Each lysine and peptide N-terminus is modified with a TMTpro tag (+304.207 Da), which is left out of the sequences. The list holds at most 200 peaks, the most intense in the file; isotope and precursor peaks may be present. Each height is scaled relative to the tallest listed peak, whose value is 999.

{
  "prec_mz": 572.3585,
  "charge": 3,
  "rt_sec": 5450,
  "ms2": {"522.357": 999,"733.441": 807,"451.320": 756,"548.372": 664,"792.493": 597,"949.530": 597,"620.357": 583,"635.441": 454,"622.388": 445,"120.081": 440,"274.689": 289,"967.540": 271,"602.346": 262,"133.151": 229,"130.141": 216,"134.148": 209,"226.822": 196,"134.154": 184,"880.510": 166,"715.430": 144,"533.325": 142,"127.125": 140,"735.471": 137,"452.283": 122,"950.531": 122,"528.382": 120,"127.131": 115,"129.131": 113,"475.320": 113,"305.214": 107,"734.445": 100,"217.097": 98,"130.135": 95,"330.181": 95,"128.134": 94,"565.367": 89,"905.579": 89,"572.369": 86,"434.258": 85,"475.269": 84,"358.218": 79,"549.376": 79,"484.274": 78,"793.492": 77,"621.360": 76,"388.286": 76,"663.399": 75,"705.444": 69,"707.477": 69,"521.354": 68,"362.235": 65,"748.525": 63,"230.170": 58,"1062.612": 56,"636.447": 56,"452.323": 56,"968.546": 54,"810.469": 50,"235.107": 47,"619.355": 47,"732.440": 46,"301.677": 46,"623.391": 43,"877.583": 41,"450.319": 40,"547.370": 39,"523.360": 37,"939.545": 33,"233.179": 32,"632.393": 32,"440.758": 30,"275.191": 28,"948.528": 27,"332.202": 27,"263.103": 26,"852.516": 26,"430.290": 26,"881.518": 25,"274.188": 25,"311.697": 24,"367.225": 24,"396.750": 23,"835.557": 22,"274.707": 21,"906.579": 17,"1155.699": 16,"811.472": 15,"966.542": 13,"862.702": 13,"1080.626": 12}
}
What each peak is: 451.320 = y1 +K, 522.357 = y2 +A, 635.441 = y3 +L, 748.525 = y4 +I, 835.557 = y5 +S, 434.258 = b1 +E, 533.325 = b2 +V, 620.357 = b3 +S, 733.441 = b4 +L, 880.510 = b5 +F, 967.540 = b6 +S, 1080.626 = b7 +I, 602.346 = b3-H2O, 715.430 = b4-H2O, 949.530 = b6-H2O, 1062.612 = b7-H2O, 705.444 = a4, 852.516 = a5, 939.545 = a6, 217.097 = internal FS-H2O, 235.107 = internal FS, 120.081 = imm. F, 305.214 = cleaved tag, 127.125 = reporter, 127.131 = reporter, 128.134 = reporter, 129.131 = reporter, 130.135 = reporter, 130.141 = reporter, 133.151 = reporter, 134.148 = reporter, 134.154 = reporter, 452.323 = y1 13C, 523.360 = y2 13C, 621.360 = b3 13C, 636.447 = y3 13C, 734.445 = b4 13C, 881.518 = b5 13C, 950.531 = b6-H2O 13C, 968.546 = b6 13C
Candidate peptides: {"EVSLFSILAK": 0.99}
Molecular formula: C68[13C]14H137N13[15N]4O21
Error: +0.6 ppm
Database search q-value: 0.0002
Precursor neutral mass: 1714.054 Da

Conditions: The protease here was trypsin. Data acquired on Orbitrap Fusion Lumos.